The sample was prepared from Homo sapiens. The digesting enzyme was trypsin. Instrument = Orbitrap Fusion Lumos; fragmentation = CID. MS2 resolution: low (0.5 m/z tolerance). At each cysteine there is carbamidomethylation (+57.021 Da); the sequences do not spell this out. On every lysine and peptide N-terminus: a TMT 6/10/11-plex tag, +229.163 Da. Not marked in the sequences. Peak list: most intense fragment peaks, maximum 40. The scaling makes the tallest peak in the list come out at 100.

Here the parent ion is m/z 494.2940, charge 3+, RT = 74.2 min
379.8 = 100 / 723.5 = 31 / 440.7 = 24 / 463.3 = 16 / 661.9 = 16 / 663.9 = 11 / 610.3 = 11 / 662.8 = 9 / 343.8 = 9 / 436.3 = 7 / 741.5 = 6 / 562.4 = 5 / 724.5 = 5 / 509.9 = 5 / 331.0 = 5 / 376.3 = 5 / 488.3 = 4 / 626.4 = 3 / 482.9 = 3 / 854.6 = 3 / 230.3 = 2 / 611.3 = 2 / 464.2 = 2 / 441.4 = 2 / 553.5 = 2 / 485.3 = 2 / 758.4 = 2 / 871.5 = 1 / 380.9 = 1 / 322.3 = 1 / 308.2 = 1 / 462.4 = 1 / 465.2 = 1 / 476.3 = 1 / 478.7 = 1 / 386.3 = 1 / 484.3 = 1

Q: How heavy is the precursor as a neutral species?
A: Multiplying (m/z − 1.00728) by 3 gives a neutral mass of 1479.860 Da.

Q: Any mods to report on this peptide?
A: No modifications to list.

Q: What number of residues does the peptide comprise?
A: It contains 8 residues.

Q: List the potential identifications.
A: RWADIFSK
Match probability: 99%

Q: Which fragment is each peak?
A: 376.3 y1 | 463.3 y2 | 610.3 y3 | 723.5 y4 | 758.4 b4 | 379.8 b4^2+ | 871.5 b5 | 436.3 b5^2+ | 509.9 b6^2+ | 626.4 b3-NH3 | 741.5 b4-NH3 | 854.6 b5-NH3 | 488.3 prec-H2O^3+ | 464.2 y2 13C | 611.3 y3 13C | 724.5 y4 13C